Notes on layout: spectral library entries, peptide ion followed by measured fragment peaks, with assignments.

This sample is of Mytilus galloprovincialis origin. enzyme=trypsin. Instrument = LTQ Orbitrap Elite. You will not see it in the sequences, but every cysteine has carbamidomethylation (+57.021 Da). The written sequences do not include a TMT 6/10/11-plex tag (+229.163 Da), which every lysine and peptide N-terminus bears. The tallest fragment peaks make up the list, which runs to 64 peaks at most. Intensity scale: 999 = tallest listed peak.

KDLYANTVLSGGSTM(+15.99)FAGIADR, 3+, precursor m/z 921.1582
110.07 57
158.09 32 y1-NH3
173.13 38
175.12 234 y1
230.17 87 tag ion
253.24 189
255.26 230
259.27 217
261.27 258
289.16 37
351.73 32 b2++
361.18 50 y3
525.32 34 b5++
528.33 60
531.29 67 y5
587.43 38 b1
602.33 83 y6
610.86 31
632.87 43 b7++
678.90 28
702.45 151 b2
728.40 28
749.39 180 y7
806.42 216
815.54 89 b3
832.43 127 y8-CH4SO
890.43 53
933.48 104 y9-CH4SO
950.60 89 a4
956.54 59
965.05 28
965.69 28
978.60 137 b4
1006.55 44
1020.51 73 y10-CH4SO
1021.65 44 a5
1049.64 103 b5
1072.98 32
1077.52 74
1080.61 33
1105.38 28
1134.55 470 y12-CH4SO
1163.68 393 b6
1198.56 44 y12
1203.58 66
1220.72 30
1221.59 979 y13-CH4SO
1236.72 32
1246.72 107 b7-H2O
1264.73 96 b7
1266.72 30
1285.59 104 y13
1317.66 60
1334.67 999 y14-CH4SO
1363.79 57 b8
1398.66 79 y14
1433.75 95
1534.77 44
1557.94 37
1565.67 34
1579.75 83
1667.77 39
1720.85 36
1904.49 36
Conf.: confident

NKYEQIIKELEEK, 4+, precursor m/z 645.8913
102.06 33 Imm-E
110.07 192
120.08 47
136.08 65 Imm-Y
173.15 19
175.12 36
176.16 20
188.16 39
201.09 38
213.09 17
215.14 17
230.17 456 tag ion
248.18 31
253.24 703
255.25 70
257.26 819
259.26 63
259.27 999
315.27 19
330.13 25
330.27 22
349.31 28
376.28 146 y1
491.30 32
497.29 32 b4++
505.32 91 y2
561.27 28
561.32 45 b5++
582.27 21
600.39 18
617.86 29 b6++
634.36 121 y3
638.37 84
643.34 21
674.36 19
714.40 20
747.45 126 y4
775.43 40
793.35 24
805.39 30
808.81 26
837.45 22
846.46 34
858.48 19 y5-H2O
876.49 138 y5
964.51 23
966.52 28
993.58 21 b4
1075.62 38
1077.60 52
1078.63 41
1079.61 36
1098.63 18
1121.63 86 b5
1134.65 39
1189.71 45
1190.70 75
1234.73 80
1347.80 91 b7
1762.08 27
2265.28 351
2268.29 27
2271.31 129
2422.41 150
Conf.: confident

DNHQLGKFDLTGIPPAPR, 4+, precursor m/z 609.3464
101.07 82 Imm-Q
110.07 281 Imm-H
120.08 43 Imm-F
136.08 44
143.12 63
175.12 72 y1
188.16 37
214.16 46 internal QL-CO
230.17 420 tag ion
242.15 33 internal QL
252.11 34 internal NH
253.24 469
255.15 151 y2-NH3
257.25 453
261.27 601
266.15 65 internal PPA
272.17 81 y2
345.20 92 b1
376.28 123
432.08 44
440.26 597 y4
459.24 268 b2
477.28 64
520.29 141 y5-NH3
528.37 53 internal LGK
537.31 999 y5
557.35 62
568.30 156 a3
596.30 298 b3
628.39 37
639.41 35
661.45 101
677.38 119 internal GKFD
707.42 153 y7
724.36 98 b4
757.92 38
762.47 40
790.47 206
800.46 41
808.47 77 y8
837.44 34 b5
874.13 33
875.54 67
921.55 100 y9
948.54 38
965.73 36
988.63 70
1023.89 36
1036.58 50 y10
1059.67 126
1060.66 306
1062.68 165
1063.67 94
1111.75 36
1217.79 94
1270.94 34
1273.69 38
1538.31 41
1542.30 41
1553.89 67
1589.40 42
1628.83 45
1688.91 76
1896.41 59
Conf.: confident

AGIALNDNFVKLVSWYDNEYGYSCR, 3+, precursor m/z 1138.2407
120.08 100 Imm-F
136.07 94 Imm-Y
175.12 96 y1
228.13 42 internal LN
230.17 612 tag ion
248.18 40
251.25 790
255.26 842
257.25 591
261.27 821
273.21 104 a1
301.21 133 b1
335.15 43 y2
349.30 49
358.23 204 b2
405.15 45 y3-NH3
443.32 138 a3
471.31 270 b3
514.35 43 a4
542.35 307 b4
642.26 47 y5
655.43 117 b5
769.47 71 b6
789.31 40
805.32 126 y6
831.52 42
867.48 45 b7-NH3
884.50 255 b7
934.37 66 y7
998.54 238 b8
1025.12 60
1031.38 59 y8-NH3
1048.41 999 y8
1093.23 43
1117.61 92 a9
1126.88 49
1145.60 207 b9
1146.42 84 y9-NH3
1159.76 42
1163.43 157 y9
1225.31 40
1244.68 220 b10
1261.70 139
1299.04 41
1301.35 41
1326.49 171 y10
1363.49 55
1393.04 48
1430.81 71
1443.81 133
1455.98 42
1472.18 44
1512.57 265 y11
1545.58 50
1551.74 46
1557.89 84
1599.60 364 y12
1698.67 436 y13
1700.31 57
1700.67 72
1728.13 51
1732.72 51
1762.42 55
1811.73 245 y14
Conf.: confident